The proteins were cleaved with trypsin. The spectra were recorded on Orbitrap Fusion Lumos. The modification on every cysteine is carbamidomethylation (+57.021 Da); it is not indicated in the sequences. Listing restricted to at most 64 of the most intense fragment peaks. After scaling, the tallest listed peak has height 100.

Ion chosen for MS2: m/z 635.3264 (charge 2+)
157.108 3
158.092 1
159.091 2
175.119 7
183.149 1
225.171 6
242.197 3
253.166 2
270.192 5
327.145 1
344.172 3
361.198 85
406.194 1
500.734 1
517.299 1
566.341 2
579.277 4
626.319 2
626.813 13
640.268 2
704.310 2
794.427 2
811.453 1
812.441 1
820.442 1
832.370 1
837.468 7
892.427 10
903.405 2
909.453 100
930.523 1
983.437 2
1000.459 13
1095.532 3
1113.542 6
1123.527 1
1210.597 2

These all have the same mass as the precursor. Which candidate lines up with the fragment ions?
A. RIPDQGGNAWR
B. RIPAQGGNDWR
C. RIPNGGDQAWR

B.

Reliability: firm
Identified fragments: 157.108 y1-H2O+; 158.092 y1-NH3+; 159.091 Imm-W; 175.119 y1+; 242.197 a2+; 253.166 b2-NH3+; 270.192 b2+; 344.172 y2-NH3+; 361.198 y2+; 500.734 y9++; 566.341 b5+; 626.319 prec-H2O++; 626.813 prec-NH3++; 704.310 y6+; 794.427 b8+; 832.370 y7+; 892.427 b9-NH3+; 903.405 y8+; 909.453 b9+; 983.437 y9-NH3+; 1000.459 y9+; 1095.532 b10+; 1113.542 y10+